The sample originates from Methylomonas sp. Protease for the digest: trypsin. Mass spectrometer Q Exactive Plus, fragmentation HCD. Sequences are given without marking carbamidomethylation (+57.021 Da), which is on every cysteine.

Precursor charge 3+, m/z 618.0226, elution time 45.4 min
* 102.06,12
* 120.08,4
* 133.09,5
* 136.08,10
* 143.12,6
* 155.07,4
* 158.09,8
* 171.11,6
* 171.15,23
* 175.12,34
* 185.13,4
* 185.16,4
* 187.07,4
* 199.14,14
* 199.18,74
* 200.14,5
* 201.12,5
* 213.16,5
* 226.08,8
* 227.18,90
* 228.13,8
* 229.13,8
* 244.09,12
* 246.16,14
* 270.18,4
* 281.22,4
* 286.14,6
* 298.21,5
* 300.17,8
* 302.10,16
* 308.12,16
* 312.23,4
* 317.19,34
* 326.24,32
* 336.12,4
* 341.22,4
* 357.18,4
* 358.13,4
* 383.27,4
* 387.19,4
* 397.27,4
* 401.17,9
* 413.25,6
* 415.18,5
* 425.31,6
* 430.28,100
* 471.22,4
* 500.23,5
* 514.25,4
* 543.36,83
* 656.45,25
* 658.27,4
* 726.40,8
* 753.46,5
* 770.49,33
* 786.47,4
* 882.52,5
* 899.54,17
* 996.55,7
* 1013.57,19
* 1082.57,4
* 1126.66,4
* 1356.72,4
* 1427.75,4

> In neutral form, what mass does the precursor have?
It is 1851.046 Da, since (m/z − 1.00728) × 3 gives that value.

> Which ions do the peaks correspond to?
{"y4": 430.28, "b2": 227.18, "y5": 543.36, "a2": 199.18, "y1": 175.12, "y3": 317.19, "y7": 770.49, "b3": 326.24, "y6": 656.45, "internal-VV-CO": 171.15, "y9": 1013.57, "y8": 899.54, "internal-ADD": 302.10, "internal-VV": 199.14, "y2": 246.16, "internal-NE": 244.09, "E immonium": 102.06, "internal-VADD": 401.17, "b7": 726.40, "y3-NH3": 300.17, "internal-LN": 228.13, "internal-NE-H2O": 226.08, "y1-NH3": 158.09, "y9-NH3": 996.55, "internal-VA-CO": 143.12, "internal-VA": 171.11, "y4-NH3": 413.25, "internal-VAD": 286.14, "b4": 425.31, "internal-LV": 213.16, "internal-ADDL": 415.18, "y7-NH3": 753.46, "internal-ILA": 298.21, "internal-LN-CO": 200.14, "y13": 1427.75, "internal-LA": 185.13, "internal-LVV": 312.23, "internal-LNEN": 471.22, "internal-AD": 187.07, "internal-LV-CO": 185.16, "internal-LNE": 357.18, "y10": 1126.66, "internal-NLI": 341.22, "internal-VVA": 270.18, "y12": 1356.72, "b10": 1082.57, "internal-LVVA": 383.27, "internal-NEN": 358.13}

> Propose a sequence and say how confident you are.
LLVVADDLNENLILAAR, probability 0.99

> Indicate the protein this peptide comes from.
Large ribosomal subunit protein uL4 (rplD, A0A177MM15, Methylomonas methanica), residues 151 to 167 (shared; other genes: 1).

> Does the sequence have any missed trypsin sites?
The peptide contains none.